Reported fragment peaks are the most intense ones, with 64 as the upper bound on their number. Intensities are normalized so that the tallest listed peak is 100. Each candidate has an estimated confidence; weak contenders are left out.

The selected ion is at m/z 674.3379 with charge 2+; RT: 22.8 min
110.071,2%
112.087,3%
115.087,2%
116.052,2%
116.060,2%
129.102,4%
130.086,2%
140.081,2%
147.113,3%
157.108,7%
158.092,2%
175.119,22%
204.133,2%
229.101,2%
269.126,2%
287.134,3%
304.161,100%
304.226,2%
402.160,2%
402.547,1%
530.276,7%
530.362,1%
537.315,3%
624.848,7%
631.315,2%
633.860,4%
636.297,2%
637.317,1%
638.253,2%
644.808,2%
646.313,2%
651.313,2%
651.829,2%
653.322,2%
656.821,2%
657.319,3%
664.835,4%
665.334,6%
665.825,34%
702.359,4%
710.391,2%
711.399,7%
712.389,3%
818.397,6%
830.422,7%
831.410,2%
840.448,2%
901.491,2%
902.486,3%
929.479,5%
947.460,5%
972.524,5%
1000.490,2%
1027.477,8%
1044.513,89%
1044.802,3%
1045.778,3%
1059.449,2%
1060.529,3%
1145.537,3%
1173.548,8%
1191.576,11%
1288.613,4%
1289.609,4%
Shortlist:
#1 RMIETAQVDER (prob. 99%)
Calculated monoisotopic mass: 1346.6612 Da; Matched intensity: 74%; Backbone bonds with an ion: 9 of 10; Stretches of unproven order: I3-E4
Fragment ions: 112.09 = imm R-NH3 | 157.11 = y1-H2O | 158.09 = y1-NH3 | 175.12 = y1 | 287.13 = y2-NH3 | 304.16 = y2 | 402.16 = y3-NH3 | 530.28 = b4 | 631.32 = b5 | 646.31 = y5 | 665.33 = precursor-H2O 2+ | 665.83 = precursor-NH3 2+ | 702.36 = b6 | 818.40 = y7 | 830.42 = b7 | 901.49 = a8 | 929.48 = b8 | 1027.48 = b9-NH3 | 1044.51 = b9 | 1060.53 = y9 | 1173.55 = b10 | 1191.58 = y10

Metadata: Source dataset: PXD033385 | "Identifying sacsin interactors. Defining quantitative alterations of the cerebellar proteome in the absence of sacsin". Species listed for the study: Homo sapiens and Mus musculus. The study asks what sacsin, the protein lost in the neurodegenerative ataxia ARSACS, does in neurons. Endogenous sacsin was immunoprecipitated from SH-SY5Y cells differentiated into neurons, with SACS knockout cells as the negative control, to find its interactors. Label-free proteomics compared cerebella of 5-month-old Sacs knockout and wild-type mice (3 each, each injected twice). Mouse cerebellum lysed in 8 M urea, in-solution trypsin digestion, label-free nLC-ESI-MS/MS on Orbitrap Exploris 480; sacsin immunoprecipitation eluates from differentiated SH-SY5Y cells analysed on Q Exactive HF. Experimental condition: strain: C57BL/6; material: cerebellum; genotype: Sacs knockout; extract: whole tissue lysate (8 M urea); method: Orbitrap Exploris 480. Protease for the digest: trypsin. The fragmentation method was HCD.